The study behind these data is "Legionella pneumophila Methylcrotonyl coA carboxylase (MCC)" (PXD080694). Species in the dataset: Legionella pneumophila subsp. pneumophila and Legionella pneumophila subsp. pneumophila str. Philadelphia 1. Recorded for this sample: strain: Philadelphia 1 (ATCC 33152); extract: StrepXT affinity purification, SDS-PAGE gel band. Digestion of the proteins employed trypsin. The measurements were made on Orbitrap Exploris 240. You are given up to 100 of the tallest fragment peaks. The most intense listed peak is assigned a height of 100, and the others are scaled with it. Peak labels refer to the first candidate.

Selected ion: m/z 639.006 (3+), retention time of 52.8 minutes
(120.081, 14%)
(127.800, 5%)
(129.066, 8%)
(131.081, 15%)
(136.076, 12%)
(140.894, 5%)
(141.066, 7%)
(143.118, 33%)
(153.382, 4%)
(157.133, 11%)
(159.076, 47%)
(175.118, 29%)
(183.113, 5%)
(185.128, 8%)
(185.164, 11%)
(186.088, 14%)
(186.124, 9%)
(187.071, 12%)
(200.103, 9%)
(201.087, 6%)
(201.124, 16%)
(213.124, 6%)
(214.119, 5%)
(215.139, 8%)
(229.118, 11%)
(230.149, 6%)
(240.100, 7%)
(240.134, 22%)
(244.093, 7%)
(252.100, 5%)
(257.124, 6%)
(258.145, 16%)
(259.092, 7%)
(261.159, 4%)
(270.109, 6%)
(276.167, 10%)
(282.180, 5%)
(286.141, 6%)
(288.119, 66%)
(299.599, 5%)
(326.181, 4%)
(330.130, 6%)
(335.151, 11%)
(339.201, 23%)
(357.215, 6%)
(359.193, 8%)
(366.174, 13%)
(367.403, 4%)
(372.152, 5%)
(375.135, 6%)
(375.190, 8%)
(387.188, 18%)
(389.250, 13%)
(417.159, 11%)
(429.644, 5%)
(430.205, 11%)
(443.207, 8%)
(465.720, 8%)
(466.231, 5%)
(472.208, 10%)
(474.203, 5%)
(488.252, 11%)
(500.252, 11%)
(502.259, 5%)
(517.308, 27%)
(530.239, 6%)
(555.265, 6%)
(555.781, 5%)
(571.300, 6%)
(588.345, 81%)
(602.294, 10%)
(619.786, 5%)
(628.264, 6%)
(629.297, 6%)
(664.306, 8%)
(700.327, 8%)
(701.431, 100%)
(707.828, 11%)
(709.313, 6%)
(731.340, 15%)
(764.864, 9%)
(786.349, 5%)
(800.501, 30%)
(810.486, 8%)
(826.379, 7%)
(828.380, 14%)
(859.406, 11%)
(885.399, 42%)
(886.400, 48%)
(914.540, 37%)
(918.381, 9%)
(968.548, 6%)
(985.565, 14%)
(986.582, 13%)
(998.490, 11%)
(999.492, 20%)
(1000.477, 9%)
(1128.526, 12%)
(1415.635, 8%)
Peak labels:
701.431 y6+
588.345 y5+
914.540 y8+
143.118 a1+
800.501 y7+
175.118 y1+
517.308 y4+
339.201 b3-H2O+
240.134 b2-H2O+
258.145 b2+
731.340 b7+
985.565 y9+
389.250 y3+
859.406 b8+
488.252 b4+
276.167 y2+
602.294 b6+
186.124 y3-H2O++
244.093 GGE internal
257.124 AAN internal
357.215 b3+
375.135 MGGE internal
230.149 a2+
968.548 y9-NH3+
372.152 GGEQ internal
Peptide call: [Carbamidomethyl]-ISVMGGEQAANVLAQITR (0.65)
Observed mass: 1913.996 Da